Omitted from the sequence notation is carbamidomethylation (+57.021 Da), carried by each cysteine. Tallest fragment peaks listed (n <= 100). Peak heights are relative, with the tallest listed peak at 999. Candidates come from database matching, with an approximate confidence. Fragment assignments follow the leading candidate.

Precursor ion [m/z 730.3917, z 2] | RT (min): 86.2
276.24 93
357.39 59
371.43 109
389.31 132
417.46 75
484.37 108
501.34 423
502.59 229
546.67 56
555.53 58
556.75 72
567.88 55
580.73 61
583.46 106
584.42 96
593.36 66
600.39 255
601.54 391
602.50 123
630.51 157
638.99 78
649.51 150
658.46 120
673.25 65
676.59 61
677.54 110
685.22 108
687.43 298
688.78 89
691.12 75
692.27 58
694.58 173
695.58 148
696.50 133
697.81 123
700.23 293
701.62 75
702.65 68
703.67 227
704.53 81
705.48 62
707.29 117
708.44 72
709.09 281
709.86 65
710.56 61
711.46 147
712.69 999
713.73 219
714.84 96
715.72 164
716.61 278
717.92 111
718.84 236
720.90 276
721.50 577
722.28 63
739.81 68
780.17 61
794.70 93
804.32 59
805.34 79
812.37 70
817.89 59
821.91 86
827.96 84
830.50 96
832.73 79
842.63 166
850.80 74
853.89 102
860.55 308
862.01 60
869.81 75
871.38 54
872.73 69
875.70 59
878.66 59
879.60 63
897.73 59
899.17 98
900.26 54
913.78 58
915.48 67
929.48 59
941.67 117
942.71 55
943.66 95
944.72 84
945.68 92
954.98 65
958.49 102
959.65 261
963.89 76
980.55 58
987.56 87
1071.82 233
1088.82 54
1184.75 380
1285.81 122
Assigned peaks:
276.24  y2
389.31  y3
630.51  y5
860.55  y7
959.65  y8
1088.82  y9
658.46  y11²⁺
501.34  b4
600.39  b5
830.50  b7
958.49  b8
1184.75  b10
1285.81  b11
941.67  y8-H2O
583.46  b5-NH3
711.46  b6-H2O
484.37  b4-NH3 or y4-H2O
721.50  precursor-H2O²⁺
Matches:
- [Carbamyl]-TINEVETQILTR [good]
Mods: carbamylation on the N-terminus | Elemental formula: C61H106N18O23 | Theoretical neutral mass: 1458.7678 Da | Error: +0.7 ppm | Bonds covered: 9 of 11 | Precursor neutral mass: 1458.769 Da | Order taken from the database: I2-N3, E6-T7

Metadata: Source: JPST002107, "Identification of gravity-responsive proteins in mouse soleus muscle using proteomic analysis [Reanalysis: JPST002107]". The sample originates from Mus musculus. The peptides come from proteins digested with trypsin. Spectra from LTQ Orbitrap Elite. Fragment m/z values are accurate only to about 0.5.